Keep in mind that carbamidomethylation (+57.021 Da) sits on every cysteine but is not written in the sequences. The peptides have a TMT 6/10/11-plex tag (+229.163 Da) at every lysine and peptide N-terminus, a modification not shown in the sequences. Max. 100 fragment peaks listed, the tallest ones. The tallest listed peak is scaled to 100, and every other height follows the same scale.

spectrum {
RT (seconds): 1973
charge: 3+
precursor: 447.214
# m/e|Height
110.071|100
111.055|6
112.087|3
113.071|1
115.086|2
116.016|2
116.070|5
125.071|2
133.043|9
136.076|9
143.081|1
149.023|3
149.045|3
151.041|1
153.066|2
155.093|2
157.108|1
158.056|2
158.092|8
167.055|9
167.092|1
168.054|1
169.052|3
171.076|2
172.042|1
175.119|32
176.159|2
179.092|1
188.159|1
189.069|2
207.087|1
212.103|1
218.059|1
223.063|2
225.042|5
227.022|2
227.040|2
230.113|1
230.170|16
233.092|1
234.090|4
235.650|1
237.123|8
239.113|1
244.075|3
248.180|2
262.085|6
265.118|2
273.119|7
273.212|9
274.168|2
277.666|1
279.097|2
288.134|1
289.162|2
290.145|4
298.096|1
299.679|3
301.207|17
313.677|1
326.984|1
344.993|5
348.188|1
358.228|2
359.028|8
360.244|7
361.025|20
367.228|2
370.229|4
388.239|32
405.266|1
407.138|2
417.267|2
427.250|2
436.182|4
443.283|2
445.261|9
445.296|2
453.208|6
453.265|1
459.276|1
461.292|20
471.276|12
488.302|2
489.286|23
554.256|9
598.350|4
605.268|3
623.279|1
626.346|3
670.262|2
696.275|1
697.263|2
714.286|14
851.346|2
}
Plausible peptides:
- ASTHCTYDR: 99%
Modifications: only the fixed ones
Monoisotopic mass: 1338.6189 Da
Matched intensity: 71%
Backbone bonds with an ion: 8 of 8
Protein match: Deoxyribonuclease-1-like 1 (DNASE1L1, P49184)
Protein positions: 220-228
Species: Homo sapiens
Residues whose order the peaks leave open: none
Peak identities: 175.12 y1; 290.15 y2; 453.21 y3; 554.26 y4; 714.29 y5; 851.35 y6; 301.21 b1; 388.24 b2; 489.29 b3; 626.35 b4; 313.68 b4^2; 157.11 y1-H2O; 158.09 y1-NH3; 273.12 y2-NH3; 436.18 y3-NH3; 696.28 y5-H2O; 697.26 y5-NH3; 370.23 b2-H2O; 471.28 b3-H2O; 273.21 a1; 360.24 a2; 461.29 a3; 598.35 a4; 234.09 internal CT-CO; 237.12 internal TY-CO; 239.11 internal TH; 244.08 internal CT-H2O; 262.09 internal CT; 265.12 internal TY; 279.10 internal YD; 298.10 internal HC; 110.07 immonium H; 112.09 immonium R-NH3; 133.04 immonium C(cam); 136.08 immonium Y; 230.17 intact tag

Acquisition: Species: Homo sapiens. Conditions of this sample: strain: KKU-100; material: biliary tract cancer cells; extract: whole proteome. The protease here was trypsin. MS used: Q Exactive.